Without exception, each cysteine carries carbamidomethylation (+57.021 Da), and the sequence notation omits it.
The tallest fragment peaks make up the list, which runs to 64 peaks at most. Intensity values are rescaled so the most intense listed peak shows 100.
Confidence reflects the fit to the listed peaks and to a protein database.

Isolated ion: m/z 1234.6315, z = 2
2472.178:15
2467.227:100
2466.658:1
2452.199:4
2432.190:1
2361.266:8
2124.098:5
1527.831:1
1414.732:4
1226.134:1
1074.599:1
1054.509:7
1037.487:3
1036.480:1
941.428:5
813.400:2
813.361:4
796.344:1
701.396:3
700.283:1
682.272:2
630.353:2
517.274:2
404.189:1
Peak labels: 701.396 [y6], 1074.599 [y9], 1414.732 [y12], 1527.831 [y13], 2124.098 [y18], 700.283 [b6], 813.361 [b7], 941.428 [b8], 1054.509 [b9], 682.272 [b6-18], 796.344 [b7-17], 1036.480 [b9-18], 1037.487 [b9-17]
Proposed peptides:
1. ENTPEELQLPENPYLQTSPLR (0.90)
Theoretical neutral mass: 2467.2231 Da
Error: +10.3 ppm
Matched intensity: 22%
Cleavages seen: 7 of 20
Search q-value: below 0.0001
Organism: Mus musculus
Order not shown by the fragments: E1-T3, P4-E6, P10-N12, P13-L15, Q16-R21

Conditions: The sample derives from Mus musculus. The sample: material: bone marrow myeloma cells; treatment: immunoprecipitation with anti-YBX1 antibody; extract: YBX1 immunoprecipitate, in-gel trypsin digest. For digestion, trypsin was used. Run on Q Exactive HF, fragmented with CID.